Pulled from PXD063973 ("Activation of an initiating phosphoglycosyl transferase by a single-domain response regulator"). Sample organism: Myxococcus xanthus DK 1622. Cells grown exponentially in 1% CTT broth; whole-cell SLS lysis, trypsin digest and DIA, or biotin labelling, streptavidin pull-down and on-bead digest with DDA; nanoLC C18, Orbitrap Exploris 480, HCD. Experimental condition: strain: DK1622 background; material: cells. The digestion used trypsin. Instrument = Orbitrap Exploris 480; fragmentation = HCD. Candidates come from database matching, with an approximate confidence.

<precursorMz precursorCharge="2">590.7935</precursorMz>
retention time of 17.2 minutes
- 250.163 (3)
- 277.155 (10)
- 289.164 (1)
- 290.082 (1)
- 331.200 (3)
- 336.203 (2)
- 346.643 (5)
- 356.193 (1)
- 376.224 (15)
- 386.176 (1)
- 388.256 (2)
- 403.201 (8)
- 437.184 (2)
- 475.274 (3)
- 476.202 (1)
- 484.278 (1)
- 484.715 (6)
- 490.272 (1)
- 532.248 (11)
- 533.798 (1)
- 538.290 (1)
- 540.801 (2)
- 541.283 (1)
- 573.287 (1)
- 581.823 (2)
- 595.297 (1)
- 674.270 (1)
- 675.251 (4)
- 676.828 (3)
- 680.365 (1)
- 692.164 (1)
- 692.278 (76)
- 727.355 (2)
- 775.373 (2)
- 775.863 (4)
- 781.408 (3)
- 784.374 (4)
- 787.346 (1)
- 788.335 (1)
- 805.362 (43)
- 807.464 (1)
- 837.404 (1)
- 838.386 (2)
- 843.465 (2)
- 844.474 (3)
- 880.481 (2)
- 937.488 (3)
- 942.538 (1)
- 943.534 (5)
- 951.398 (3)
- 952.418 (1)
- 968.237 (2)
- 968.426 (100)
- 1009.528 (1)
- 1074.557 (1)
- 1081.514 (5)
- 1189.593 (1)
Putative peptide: VIYIC[Carbamidomethyl]ENNR - firm
Modified residues: carbamidomethylation on C5
Monoisotopic mass: 1179.5706 Da
Precursor error: +1.5 ppm
Backbone bonds with an ion: 7 of 8
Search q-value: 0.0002
From protein: Pyruvate dehydrogenase E1 component subunit alpha (pdhA, Q1D8Y8)
Position in protein: 185-193
Protein's organism: Myxococcus xanthus
Measured neutral mass: 1179.572 Da
Specificity: one end was not made by the enzyme
Order not shown by the fragments: N8-R9
Assigned peaks: 289.164 = y2; 403.201 = y3; 532.248 = y4; 692.278 = y5; 346.643 = y5 2+; 805.362 = y6; 968.426 = y7; 484.715 = y7 2+; 1081.514 = y8; 376.224 = b3; 386.176 = y3-NH3; 674.270 = y5-H2O; 675.251 = y5-NH3; 787.346 = y6-H2O; 788.335 = y6-NH3; 951.398 = y7-NH3; 476.202 = y7-NH3 2+; 277.155 = IY internal; 290.082 = C[Carbamidomethyl]E internal; 437.184 = YIC[Carbamidomethyl] internal